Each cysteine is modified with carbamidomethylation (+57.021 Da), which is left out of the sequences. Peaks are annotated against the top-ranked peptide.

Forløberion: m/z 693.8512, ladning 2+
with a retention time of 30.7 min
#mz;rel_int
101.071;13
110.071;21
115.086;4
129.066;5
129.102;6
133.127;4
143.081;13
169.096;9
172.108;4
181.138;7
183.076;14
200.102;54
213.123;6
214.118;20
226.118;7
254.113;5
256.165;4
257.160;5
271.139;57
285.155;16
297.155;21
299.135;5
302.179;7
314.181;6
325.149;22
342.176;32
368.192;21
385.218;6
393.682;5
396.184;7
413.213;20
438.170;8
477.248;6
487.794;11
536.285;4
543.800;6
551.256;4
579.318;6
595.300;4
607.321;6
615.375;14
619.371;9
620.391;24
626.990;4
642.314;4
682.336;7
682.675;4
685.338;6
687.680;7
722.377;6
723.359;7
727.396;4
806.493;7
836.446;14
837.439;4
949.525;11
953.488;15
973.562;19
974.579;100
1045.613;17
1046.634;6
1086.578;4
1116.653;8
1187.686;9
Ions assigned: 595.300 -> y4; 837.439 -> y6; 685.338 -> prec-NH3^2; 110.071 -> imm H
Best match: [+43.0058]-RAAAHLECIFR
Confidence: 45%
Measured neutral mass: 1385.688 Da

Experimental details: The sample under study is from Homo sapiens. Recorded for this sample: strain: HCA2-hTert; material: primary fibroblasts; genotype: ATG5 knockout; treatment: heavy SILAC labeling (13C6 Arg, 13C6 Lys); time: 4 days of labeling; medium: SILAC MEM with 15% dialyzed FBS; setting: confluent quiescent culture; fraction: 4. The protease used was trypsin. Which fragmentation method? HCD.